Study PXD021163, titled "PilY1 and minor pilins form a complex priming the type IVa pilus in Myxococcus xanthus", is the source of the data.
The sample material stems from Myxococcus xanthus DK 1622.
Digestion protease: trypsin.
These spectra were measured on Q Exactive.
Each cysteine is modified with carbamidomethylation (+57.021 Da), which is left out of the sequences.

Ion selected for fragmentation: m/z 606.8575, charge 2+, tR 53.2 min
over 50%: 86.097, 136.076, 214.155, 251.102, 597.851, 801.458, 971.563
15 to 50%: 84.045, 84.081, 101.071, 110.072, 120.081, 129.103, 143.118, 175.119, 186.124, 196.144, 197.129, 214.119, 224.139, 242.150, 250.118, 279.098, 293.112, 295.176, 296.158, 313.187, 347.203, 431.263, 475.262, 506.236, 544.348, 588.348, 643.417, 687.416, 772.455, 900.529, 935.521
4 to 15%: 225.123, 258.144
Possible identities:
#1 QLAVNVLQTAR - firm
Modifications: none | Error: +1.5 ppm | Matched intensity: 58% | Taxon: Myxococcus xanthus | Residues whose order the peaks leave open: Q1-L2, T9-A10
Marked peaks: [(84.045, "imm(Q-NH3)"), (86.097, "imm(L/I)"), (101.071, "a1"), (175.119, "y1"), (186.124, "int(VN-CO)"), (214.119, "int(VN)"), (214.155, "a2"), (224.139, "b2-H2O"), (225.123, "b2-NH3"), (242.150, "b2"), (295.176, "b3-H2O"), (296.158, "b3-NH3"), (313.187, "b3"), (347.203, "y3"), (475.262, "y4"), (588.348, "y5"), (597.851, "parent-H2O++"), (687.416, "y6"), (801.458, "y7"), (900.529, "y8"), (971.563, "y9")]
Likely also present: DYYEVLGVQK (2+, m/z 607.31): b2 279.098, y4 431.263, y5 544.348, y6 643.417, y7 772.455, y8 935.521